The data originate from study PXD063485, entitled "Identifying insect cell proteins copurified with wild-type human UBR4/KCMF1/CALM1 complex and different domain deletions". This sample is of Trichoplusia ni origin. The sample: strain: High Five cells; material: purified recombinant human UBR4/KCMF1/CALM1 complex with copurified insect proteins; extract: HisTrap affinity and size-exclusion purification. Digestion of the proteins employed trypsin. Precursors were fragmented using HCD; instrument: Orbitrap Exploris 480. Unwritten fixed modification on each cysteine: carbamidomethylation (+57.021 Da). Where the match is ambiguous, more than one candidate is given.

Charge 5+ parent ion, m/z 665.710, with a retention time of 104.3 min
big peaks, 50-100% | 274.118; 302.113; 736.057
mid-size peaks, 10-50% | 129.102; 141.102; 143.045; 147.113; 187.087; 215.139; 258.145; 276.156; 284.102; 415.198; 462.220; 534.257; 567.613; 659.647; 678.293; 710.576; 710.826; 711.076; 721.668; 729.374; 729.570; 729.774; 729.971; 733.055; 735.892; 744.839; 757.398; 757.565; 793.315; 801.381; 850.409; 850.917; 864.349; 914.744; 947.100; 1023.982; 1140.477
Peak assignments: 147.113 y(1) +K, 276.156 y(2) +E, 462.220 y(4) +AD, 678.293 y(6) +TD, 793.315 y(7) +D, 864.349 y(8) +A, 1140.477 y(10) +FE, 914.744 y(24)^3+, 947.100 y(25)^3+ +P, 302.113 b(2) +DW, 415.198 b(3) +I, 129.102 y(1)-18, 258.145 y(2)-18, 187.087 y(3)-18^2+, 850.409 y(15)-17^2+, 284.102 b(2)-18, 274.118 a(2), 850.917 y(15)-17^2+ isotope
Proposed peptides:
  DWIAPPEFDHAEAEARHLVFEADTDADEK - 0.90
Molecular formula: C147H210N38O51 | Theoretical neutral mass: 3323.5007 Da | Explained intensity: 50% | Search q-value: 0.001 | Observed mass: 3323.514 Da | Residues the ladder does not order: D1-W2, P6-V19, F20-E21, T24-D25, A26-D27